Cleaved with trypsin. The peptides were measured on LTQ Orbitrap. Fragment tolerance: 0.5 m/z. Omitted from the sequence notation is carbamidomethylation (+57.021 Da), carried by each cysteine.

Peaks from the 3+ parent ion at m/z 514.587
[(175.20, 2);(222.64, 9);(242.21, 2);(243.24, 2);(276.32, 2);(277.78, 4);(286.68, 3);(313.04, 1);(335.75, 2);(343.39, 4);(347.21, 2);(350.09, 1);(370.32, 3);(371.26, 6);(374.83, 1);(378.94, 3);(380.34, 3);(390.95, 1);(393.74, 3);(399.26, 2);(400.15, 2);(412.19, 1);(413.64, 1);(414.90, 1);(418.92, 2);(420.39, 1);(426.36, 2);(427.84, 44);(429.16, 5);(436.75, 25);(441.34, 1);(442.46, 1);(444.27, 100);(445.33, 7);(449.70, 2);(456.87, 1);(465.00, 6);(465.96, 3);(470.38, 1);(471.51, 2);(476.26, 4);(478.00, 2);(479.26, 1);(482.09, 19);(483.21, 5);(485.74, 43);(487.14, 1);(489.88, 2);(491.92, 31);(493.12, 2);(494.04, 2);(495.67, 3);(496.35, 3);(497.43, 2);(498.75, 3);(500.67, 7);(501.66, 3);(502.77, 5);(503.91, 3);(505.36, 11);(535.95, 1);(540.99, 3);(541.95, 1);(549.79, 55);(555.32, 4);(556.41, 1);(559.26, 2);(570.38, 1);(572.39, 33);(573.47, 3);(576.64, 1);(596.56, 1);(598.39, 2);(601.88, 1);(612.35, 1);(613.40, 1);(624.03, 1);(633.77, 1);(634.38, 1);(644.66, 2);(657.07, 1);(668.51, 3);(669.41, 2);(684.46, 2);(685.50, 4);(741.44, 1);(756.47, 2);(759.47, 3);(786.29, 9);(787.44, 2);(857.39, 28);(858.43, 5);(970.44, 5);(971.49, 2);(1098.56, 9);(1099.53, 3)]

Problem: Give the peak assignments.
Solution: y1 at 175.20 | b3(2+) at 222.64 | y7(2+) at 378.94 | b6(2+) at 393.74 | b3 at 444.27 | b3+i at 445.33 | b8(2+) or y9(2+) at 485.74 | y10(2+) at 549.79 | y5 at 572.39 | y5+i at 573.47 | y7 at 756.47 | b6 at 786.29 | b6+i at 787.44 | b7 or y8 at 857.39 | b8 at 970.44 | b8+i at 971.49 | y10 at 1098.56 | y10+i at 1099.53

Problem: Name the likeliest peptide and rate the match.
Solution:
1. EY(+79.97)AQITALPRGSR - 0.95